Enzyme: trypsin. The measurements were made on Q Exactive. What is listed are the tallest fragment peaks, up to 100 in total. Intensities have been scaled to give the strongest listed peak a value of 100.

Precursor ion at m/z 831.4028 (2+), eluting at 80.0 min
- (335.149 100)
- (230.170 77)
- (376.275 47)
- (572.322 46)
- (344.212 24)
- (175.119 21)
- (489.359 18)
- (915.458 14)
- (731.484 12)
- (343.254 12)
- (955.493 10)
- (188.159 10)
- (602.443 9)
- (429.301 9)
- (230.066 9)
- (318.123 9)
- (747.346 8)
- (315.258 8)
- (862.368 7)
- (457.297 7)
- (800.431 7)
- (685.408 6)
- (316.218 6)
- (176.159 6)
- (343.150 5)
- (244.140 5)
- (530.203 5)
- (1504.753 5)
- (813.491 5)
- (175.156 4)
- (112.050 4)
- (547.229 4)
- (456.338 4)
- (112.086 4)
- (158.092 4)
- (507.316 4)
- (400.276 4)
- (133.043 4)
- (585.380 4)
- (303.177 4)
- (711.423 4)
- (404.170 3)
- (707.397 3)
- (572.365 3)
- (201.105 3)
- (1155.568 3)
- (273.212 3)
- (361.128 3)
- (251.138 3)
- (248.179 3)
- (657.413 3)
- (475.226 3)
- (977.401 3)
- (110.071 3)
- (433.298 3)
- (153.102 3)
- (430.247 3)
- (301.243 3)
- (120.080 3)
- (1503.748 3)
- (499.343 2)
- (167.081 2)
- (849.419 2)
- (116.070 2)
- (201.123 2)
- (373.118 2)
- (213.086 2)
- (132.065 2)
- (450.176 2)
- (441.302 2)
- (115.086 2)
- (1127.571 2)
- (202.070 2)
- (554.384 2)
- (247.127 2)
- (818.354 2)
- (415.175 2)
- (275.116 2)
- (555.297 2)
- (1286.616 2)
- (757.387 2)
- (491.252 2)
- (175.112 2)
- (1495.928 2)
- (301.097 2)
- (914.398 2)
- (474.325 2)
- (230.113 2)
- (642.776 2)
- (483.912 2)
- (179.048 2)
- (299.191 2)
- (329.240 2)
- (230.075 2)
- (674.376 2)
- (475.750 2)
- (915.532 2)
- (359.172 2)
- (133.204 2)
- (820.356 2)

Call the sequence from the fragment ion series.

The 2+ precursor at m/z 831.4028 corresponds to a neutral mass of 1660.791 Da.

From the C-terminus, the y series, with water plus one proton (19.018) as its origin:
y1 175.119: +156.101 = R
y2 335.149: +160.030 = C(+57.02)
y3 450.176: +115.027 = tentatively D
y4 547.229: +97.053 = P
y6 747.346: +200.117 = a gap that could be L/I + S, or T + V
y7 862.368: +115.022 = D
y8 977.401: +115.033 = tentatively D
Last y ion to MH+: 684.40 = residues not identified by this step

b ladder, starting at 1.007 for a proton, read from the N-terminus:
b1 344.212: +343.205 = N with the terminal +229.16
b2 457.297: +113.085 = L/I
b3 572.322: +115.025 = D
b4 685.408: +113.086 = L/I
b5 800.431: +115.023 = tentatively D
b6 915.458: +115.027 = D

These singly charged ions give only part of the sequence: (tmt)-NLDL<gap 115.023>D<gap 200.117>P<gap 115.027>C(cam)R. Any L could be I.

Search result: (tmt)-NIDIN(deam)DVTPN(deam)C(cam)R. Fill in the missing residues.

115.023 Da is N(deam), whose residues add up to 115.027.
200.117 Da is VT, whose residues add up to 200.116.
115.027 Da is N(deam), whose residues add up to 115.027.
Peptide mass: 1660.793 Da (calculated).

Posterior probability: 0.99
Fragment ions: 335.149 y2 | 230.170 tag ion | 572.322 b3 | 344.212 b1 | 175.119 y1 | 915.458 b6 | 429.301 a2 | 318.123 y2-17 | 747.346 y6 | 862.368 y7 | 457.297 b2 | 800.431 b5 | 685.408 b4 | 316.218 a1 | 530.203 y4-17 | 547.229 y4 | 112.086 immonium R-17 | 158.092 y1-17 | 133.043 immonium C(cam) | 657.413 a4 | 977.401 y8 | 201.123 internal-VT | 373.118 internal-PN(deam)C(cam) | 213.086 internal-PN(deam) | 450.176 y3 | 555.297 b3-17